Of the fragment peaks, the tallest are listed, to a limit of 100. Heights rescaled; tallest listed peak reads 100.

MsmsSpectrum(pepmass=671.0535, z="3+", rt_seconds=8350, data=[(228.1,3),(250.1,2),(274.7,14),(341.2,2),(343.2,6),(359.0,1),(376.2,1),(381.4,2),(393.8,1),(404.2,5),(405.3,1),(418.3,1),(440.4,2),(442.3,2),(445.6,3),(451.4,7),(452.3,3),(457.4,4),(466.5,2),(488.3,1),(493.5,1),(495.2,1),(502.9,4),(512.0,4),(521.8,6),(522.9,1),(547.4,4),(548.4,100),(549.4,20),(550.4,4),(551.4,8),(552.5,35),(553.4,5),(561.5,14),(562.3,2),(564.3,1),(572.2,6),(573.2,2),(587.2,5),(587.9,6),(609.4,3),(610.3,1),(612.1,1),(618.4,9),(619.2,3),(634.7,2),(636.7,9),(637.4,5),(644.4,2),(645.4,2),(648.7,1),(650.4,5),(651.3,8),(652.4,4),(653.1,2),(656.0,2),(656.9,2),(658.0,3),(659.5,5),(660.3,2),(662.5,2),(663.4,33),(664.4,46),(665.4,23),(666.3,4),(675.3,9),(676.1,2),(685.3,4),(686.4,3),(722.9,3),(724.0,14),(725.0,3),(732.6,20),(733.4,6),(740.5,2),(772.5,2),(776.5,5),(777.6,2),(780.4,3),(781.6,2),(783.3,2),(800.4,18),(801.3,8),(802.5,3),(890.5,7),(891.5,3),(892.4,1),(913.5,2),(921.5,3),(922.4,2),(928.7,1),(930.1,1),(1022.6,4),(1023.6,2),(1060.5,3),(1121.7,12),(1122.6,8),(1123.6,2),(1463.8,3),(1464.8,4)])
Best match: (tmtpro)-VFLPC(cam)TVNLDPK(tmtpro)
ID confidence: 0.99
Modifications: a TMTpro tag on the N-terminus, carbamidomethylation on C5 and a TMTpro tag on K12; Precursor mass error: -4.1 ppm; Explained intensity: 62%; Bond coverage: 10 of 11; Protein match: Kinase D-interacting substrate of 220 kDa (KIDINS220, Q9ULH0); Taxon: Homo sapiens; Stretches of unproven order: P4-C5
What each peak is:
y2²⁺	274.7
b1	404.2
b1+i	405.3
y1	451.4
b6-H2O²⁺	502.9
y2	548.4
y2+i	549.4
b2	551.4
b7-H2O²⁺	552.5
b7²⁺	561.5
b8-H2O²⁺	609.4
b8²⁺	618.4
y3	663.4
b3	664.4
b3+i	665.4
b9²⁺	675.3
b10²⁺	732.6
y4	776.5
y4+i	777.6
y5	890.5
y5+i	891.5
b5	921.5
b5+i	922.4
b6	1022.6
b6+i	1023.6
b7	1121.7
b7+i	1122.6
b10	1463.8

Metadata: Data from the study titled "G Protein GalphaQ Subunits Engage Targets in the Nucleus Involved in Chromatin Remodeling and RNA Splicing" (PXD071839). The sample comes from Homo sapiens. Experimental condition: strain: HEK293A; material: cells; extract: streptavidin pulldown of biotinylated proteins; multiplexed conditions: Galphaq(Q209L)-TurboID, Galphaq(wild type)-TurboID, TurboID-CaaX control. Digestion: trypsin. Mass spectrometer: Orbitrap Fusion. Fragmentation method: CID. MS2 resolution: low (0.5 m/z tolerance).